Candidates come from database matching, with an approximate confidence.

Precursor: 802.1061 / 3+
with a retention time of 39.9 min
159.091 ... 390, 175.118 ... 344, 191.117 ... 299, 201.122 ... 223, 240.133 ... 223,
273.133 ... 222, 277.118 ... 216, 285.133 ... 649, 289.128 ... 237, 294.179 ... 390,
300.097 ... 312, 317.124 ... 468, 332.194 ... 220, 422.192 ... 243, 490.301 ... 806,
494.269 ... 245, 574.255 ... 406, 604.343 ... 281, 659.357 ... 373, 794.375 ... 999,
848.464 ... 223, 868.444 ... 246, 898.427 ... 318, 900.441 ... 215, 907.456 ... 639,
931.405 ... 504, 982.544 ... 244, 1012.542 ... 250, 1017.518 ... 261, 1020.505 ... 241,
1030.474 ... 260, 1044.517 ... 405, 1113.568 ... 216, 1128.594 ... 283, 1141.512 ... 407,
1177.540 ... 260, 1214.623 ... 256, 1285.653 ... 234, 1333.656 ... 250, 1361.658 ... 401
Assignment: FHHTVNLSVLKFLAFEQVFK
Reliability: 90%
PTMs: none; Formula: C117H174N28O27; Calculated monoisotopic mass: 2403.3103 Da; Precursor error: -5.8 ppm; Intensity explained: 15%; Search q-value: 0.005; Taxon: Flavobacterium johnsoniae; Neutral mass: 2403.296 Da; Residues the ladder does not order: F1-H2, T4-K11, F12-L13, A14-V18, F19-K20
Explained peaks: b2 (285.133), y2 (294.179), b3 (422.192), y7 (868.444), b9-H2O (1017.518), y9 (1128.594)

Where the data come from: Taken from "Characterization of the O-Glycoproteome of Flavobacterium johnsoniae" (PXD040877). Species of origin: Flavobacterium johnsoniae UW101. Sample details: strain: UW101; material: soluble fraction; extract: SDS-PAGE gel bands, trypsin digest. Digested with trypsin. Instrument used: Orbitrap Fusion Lumos.